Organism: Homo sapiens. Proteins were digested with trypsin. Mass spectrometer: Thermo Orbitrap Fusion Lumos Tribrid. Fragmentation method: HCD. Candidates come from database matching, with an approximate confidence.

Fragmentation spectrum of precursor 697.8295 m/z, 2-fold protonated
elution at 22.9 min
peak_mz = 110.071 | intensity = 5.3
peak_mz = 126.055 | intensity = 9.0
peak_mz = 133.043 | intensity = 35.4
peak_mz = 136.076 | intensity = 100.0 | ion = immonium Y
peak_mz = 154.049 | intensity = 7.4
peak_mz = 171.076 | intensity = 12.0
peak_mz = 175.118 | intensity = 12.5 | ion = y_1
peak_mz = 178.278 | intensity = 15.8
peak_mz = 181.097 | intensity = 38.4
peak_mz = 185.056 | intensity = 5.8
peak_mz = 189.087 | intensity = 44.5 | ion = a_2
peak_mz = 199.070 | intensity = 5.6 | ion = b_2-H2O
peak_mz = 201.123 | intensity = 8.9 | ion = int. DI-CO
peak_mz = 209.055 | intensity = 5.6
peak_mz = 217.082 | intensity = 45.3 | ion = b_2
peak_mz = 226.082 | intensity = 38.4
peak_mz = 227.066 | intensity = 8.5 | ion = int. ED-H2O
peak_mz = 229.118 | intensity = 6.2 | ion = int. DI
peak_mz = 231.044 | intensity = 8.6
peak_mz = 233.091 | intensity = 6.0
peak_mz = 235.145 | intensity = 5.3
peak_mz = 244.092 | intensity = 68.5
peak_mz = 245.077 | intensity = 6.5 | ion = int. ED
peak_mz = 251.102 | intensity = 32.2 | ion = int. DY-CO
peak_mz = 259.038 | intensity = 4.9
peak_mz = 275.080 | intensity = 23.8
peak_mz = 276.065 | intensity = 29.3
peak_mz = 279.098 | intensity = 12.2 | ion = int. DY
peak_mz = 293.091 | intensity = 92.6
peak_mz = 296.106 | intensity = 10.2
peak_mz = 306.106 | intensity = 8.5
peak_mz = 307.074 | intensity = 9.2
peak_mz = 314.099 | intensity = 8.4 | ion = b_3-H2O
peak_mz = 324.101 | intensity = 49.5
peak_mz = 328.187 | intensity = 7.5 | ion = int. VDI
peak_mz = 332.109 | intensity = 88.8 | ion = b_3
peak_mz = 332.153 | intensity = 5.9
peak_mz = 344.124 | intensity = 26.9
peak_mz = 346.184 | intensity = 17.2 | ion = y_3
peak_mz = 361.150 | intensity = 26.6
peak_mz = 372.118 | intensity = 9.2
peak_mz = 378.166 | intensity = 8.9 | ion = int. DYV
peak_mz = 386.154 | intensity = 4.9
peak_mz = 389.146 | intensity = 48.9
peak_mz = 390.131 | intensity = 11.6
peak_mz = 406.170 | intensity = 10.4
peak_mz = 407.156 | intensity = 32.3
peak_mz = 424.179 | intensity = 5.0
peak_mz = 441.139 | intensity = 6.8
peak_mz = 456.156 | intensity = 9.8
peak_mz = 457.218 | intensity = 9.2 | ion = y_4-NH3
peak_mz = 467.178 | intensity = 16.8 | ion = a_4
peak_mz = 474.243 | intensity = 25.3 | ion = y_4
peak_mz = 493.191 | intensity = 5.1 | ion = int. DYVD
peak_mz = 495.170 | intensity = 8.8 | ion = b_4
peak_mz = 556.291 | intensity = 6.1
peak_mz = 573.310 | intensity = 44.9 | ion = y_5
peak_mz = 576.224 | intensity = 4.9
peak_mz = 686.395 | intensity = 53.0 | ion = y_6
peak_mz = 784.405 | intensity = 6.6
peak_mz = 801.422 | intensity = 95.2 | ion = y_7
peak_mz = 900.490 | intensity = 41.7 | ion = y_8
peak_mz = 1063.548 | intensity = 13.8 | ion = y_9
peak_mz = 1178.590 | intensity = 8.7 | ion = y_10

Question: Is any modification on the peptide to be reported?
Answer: No modifications to list.

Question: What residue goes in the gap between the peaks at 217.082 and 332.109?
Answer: Measured gap 115.027 versus residue mass 115.027: a match to aspartate (D).

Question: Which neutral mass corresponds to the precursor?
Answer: 1393.644 Da, found by subtracting 1.00728 from the m/z and multiplying the difference by 2.

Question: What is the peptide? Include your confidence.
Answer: {"SEDYVDIVQGNR": 0.99}

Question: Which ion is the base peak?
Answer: Peak at m/z 136.076, assigned immonium Y: the immonium ion of tyrosine.

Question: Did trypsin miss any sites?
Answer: There are none.

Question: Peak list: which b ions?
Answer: b2, b3 and b4.

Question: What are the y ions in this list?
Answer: y1, y3, y4, y5, y6, y7, y8, y9 and y10.